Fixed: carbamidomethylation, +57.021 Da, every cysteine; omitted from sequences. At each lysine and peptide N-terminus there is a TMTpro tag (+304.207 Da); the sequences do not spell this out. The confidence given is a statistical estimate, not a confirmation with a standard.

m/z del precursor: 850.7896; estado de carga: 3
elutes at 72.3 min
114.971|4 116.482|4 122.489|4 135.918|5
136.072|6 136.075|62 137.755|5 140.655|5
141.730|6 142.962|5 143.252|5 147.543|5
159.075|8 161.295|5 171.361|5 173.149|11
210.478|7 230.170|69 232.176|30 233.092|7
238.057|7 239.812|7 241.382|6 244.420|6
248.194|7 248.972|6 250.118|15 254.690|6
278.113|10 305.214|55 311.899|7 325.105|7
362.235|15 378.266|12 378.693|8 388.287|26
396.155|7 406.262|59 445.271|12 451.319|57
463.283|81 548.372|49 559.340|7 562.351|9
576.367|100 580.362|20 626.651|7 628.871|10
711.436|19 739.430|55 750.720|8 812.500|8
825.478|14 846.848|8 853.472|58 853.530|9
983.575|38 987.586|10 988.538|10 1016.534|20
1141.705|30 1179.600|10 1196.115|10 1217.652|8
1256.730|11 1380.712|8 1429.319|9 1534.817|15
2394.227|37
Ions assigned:
136.075: imm Y
250.118: YN-CO internal
278.113: YN internal
305.214: cleaved tag
378.266: a1
406.262: b1
445.271: b2-H2O
451.319: y1
463.283: b2
548.372: a3
562.351: y2-H2O
576.367: b3
580.362: y2
628.871: y5++
711.436: a4
739.430: b4
825.478: a5
853.472: b5
988.538: a6
1016.534: b6
1141.705: y4
1179.600: b7
1256.730: y5
1534.817: y7
Call: TGLYNYYDDEKEK
Probability correct: 0.99
Close rivals: none in contention
Chemical formula: C97[13C]21H179N19[15N]6O36
Precursor mass error: -0.1 ppm
Bond coverage: 11 of 12
Source protein: Serpin H1 (Serpinh1, P19324)
Organism: Mus musculus
Residues whose order the peaks leave open: E10-K11

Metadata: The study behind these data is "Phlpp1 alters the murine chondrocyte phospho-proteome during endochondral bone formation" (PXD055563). Biological source: Mus musculus. The sample: material: chondrocytes; extract: total protein (unenriched); fraction: 04. The digesting enzyme was trypsin. The mass spectrometer used for acquisition was Orbitrap Fusion Lumos.